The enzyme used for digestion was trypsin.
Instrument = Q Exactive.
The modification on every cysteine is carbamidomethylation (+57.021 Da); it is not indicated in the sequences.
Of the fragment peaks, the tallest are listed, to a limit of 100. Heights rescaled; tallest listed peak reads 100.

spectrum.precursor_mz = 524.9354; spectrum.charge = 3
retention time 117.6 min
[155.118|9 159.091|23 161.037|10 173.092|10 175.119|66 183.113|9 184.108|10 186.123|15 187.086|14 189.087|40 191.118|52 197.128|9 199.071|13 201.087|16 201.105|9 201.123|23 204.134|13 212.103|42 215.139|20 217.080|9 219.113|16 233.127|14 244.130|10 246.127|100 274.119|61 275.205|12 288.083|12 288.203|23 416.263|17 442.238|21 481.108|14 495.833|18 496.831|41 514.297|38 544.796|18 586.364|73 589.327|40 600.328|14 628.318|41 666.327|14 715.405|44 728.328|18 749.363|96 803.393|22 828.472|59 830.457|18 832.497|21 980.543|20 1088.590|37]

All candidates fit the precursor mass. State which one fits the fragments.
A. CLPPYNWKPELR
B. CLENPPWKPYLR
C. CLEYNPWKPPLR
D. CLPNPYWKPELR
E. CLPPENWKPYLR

D: CLPNPYWKPELR. Looking at matched b and y ions, we get 5 for A, 3 for B, 3 for C, 7 for D and 3 for E.

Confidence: high, 98%
Peak identities: 246.127 (a2), 175.119 (y1), 274.119 (b2), 828.472 (y6), 514.297 (y4), 1088.590 (y8), 288.203 (y2), 159.091 (Imm-W), 544.796 (y8^2)